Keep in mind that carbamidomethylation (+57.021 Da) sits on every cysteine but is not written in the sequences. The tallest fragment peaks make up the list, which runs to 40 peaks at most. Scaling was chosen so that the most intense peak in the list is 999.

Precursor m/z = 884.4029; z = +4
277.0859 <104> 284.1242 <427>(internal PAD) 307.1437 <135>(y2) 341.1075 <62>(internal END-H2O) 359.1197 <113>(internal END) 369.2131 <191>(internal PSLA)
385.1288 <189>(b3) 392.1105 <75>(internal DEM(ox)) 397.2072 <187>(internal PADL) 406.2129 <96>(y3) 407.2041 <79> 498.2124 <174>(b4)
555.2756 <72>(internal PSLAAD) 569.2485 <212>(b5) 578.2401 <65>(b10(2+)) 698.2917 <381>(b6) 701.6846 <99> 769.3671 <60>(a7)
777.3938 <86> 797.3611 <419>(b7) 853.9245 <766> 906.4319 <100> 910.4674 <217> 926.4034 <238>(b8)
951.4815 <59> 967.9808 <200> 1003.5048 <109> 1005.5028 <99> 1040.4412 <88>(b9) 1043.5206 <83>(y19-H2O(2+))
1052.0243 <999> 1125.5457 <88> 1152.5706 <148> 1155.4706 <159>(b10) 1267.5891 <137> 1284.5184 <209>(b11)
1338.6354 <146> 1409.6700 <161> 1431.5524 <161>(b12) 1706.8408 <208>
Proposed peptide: SHCIAEVENDEM(ox)PADLPSLAADFVESK(me3)DVCK [30%]; else another sequence or form [70%]
Observed mass: 3533.582 Da

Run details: The sample is from Homo sapiens. Experimental condition: material: wound fluid; clinical group: fingertip amputation wound; treatment: silicone finger cap. Enzyme used for proteolysis: trypsin. What were the spectra measured on? Q Exactive HF.